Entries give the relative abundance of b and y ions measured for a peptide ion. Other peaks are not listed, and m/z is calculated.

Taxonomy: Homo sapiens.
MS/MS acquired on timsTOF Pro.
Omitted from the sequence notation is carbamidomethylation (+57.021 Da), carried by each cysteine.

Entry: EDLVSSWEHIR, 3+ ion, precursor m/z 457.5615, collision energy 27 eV
288.203	490	y2
358.161	490	b3
414.212	377	y6^2
425.262	796	y3
457.728	999	y7^2
507.262	808	y8^2
554.305	389	y4
740.384	490	y5
827.416	341	y6
914.448	377	y7
1013.516	180	y8

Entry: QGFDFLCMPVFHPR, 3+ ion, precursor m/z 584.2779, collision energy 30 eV
376.714	985	y6^2
409.231	517	y3
442.234	737	y7^2
448.183	673	b4
556.299	645	y4
595.251	503	b5
655.367	425	y5
752.420	475	y6
868.366	999	b7
883.461	553	y7
1156.575	255	y9

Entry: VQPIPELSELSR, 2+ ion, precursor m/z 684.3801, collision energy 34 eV
262.151	619	y2
325.187	547	b3
438.271	999	b4
591.310	500	y5
704.394	79	y6
833.436	674	y7
930.489	420	y8
1043.573	214	y9
1140.626	729	y10

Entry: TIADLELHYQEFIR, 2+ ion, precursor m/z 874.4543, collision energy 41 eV
215.139	999	b2
401.203	829	b4
435.271	347	y3
514.287	248	b5
643.330	907	b6
692.373	758	y5
855.436	815	y6
893.473	439	b8
992.495	638	y7
1056.536	425	b9
1105.579	631	y8
1234.621	170	y9
1347.706	205	y10
1462.733	376	y11
1533.770	347	y12
1573.790	142	b13

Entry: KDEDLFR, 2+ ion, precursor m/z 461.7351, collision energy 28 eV
244.129	70	b2
322.187	92	y2
373.172	108	b3
435.271	139	y3
488.199	149	b4
550.298	183	y4
601.283	50	b5
679.341	339	y5
748.351	70	b6
794.368	999	y6

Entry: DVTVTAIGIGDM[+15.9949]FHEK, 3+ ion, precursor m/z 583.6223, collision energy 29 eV
413.214	172	y3
415.219	202	b4
440.187	444	y7^2
525.240	537	y9^2
560.283	273	y4
581.782	999	y10^2
587.304	594	b6
667.824	506	y12^2
707.318	172	y5
767.882	458	y14^2
817.416	194	y15^2
879.367	246	y7
992.451	361	y8
1049.472	361	y9
1162.556	260	y10
1189.577	286	b12
1334.641	53	y12

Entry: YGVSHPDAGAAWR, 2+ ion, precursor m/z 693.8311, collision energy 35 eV
361.198	999	y2
544.251	929	b5
631.331	474	y6
641.304	538	b6
843.411	449	y8
884.390	57	b9
980.470	341	y9
1026.464	367	b11
1067.502	329	y10